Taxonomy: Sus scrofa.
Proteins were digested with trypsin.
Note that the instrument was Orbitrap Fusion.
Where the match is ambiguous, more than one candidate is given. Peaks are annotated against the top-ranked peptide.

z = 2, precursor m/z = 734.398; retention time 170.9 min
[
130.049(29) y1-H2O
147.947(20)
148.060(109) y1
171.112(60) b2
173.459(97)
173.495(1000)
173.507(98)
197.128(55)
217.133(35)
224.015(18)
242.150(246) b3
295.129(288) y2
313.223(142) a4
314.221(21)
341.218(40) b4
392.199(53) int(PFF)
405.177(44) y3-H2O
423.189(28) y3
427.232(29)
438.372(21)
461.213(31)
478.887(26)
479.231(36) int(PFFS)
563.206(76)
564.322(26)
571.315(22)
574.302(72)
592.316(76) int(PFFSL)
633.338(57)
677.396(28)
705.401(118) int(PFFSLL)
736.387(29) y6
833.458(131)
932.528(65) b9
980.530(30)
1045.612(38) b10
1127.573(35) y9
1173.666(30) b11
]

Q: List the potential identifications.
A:
1. LGAVPFFSLLQFE	99%

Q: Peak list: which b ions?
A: b2, b3, b4, b9, b10 and b11.

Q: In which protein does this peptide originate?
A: adenine phosphoribosyltransferase (APRT, A0A8D0UKX3), residues 232 to 244; number of other genes with the same peptide: 3.

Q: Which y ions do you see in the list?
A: y1, y2, y3, y6 and y9.

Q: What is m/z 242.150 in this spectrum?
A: m/z 242.150 is b3: the first 3 residues (LGA), charge 1+.